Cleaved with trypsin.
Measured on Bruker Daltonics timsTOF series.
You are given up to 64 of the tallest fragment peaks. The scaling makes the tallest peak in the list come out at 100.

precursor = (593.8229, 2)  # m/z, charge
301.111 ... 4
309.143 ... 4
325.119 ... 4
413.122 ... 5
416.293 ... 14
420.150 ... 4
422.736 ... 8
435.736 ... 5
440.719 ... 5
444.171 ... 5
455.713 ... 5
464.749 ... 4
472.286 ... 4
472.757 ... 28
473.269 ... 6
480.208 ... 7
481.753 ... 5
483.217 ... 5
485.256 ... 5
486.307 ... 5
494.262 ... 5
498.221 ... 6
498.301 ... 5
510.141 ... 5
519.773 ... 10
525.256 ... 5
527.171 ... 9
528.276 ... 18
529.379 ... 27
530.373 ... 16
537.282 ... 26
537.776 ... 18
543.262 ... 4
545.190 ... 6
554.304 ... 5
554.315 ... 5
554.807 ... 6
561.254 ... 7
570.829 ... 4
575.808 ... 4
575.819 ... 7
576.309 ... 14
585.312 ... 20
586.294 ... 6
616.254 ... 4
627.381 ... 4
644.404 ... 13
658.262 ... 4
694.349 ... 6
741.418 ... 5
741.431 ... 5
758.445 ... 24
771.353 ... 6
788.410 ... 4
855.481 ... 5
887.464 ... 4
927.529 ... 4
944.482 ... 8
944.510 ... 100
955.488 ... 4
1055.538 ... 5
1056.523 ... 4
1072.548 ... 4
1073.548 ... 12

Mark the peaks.
416.293: y3, 529.379: y4, 644.404: y5, 758.445: y6, 944.510: y8, 472.757: y8++, 1073.548: y9, 537.282: y9++, 658.262: b6, 771.353: b7, 627.381: y5-NH3, 741.418: y6-NH3, 435.736: y7-NH3++, 1055.538: y9-H2O, 1056.523: y9-NH3, 528.276: y9-H2O++, 585.312: precursor-NH3++, 301.111: internal GEN

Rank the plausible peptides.
LEGENDLLKR - 0.99